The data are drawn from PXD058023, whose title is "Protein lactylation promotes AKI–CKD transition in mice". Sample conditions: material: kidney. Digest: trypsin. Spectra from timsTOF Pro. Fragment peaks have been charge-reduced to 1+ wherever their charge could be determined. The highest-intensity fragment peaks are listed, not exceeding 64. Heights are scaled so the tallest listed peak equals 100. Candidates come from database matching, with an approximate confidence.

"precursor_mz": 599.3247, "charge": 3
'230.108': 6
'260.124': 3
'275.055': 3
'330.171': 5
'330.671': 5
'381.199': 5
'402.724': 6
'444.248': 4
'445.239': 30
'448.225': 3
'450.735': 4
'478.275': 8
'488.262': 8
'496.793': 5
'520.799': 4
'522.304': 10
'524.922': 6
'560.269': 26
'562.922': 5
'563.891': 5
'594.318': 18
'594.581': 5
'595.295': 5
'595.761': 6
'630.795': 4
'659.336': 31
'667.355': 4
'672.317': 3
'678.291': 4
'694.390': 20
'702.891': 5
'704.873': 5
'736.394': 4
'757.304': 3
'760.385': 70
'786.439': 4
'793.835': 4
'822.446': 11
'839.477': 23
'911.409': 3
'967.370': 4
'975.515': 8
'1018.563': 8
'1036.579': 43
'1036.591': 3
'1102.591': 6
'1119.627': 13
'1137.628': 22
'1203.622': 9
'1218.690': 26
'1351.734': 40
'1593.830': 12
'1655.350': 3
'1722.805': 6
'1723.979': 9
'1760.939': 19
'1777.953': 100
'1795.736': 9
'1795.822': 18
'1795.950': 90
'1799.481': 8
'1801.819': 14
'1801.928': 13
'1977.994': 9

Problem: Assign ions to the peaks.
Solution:
  445.24 y5
  560.27 y6 +D
  659.34 y7 +V
  330.17 y7++
  760.39 y8 +T
  1203.62 y11 +TQK[+86.0368]
  522.30 b5
  694.39 b7 +AT
  822.45 b8 +Q
  1036.58 b9 +K[+86.0368]
  1137.63 b10 +T
  1351.73 b12 +VD
  704.87 b13++ +G
  736.39 y14-NH3++
  402.72 b8-H2O++
  1018.56 b9-H2O
  1119.63 b10-H2O
  1218.69 b11-H2O
  667.36 b12-H2O++
  1795.95 p
  444.25 internal-TQK[+86.0368]

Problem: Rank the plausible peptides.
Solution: VHAITATQK[+86.0368]TVDGPSGK
How sure: probable, 90%

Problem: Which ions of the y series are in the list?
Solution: y5, y6, y7, y8 and y11.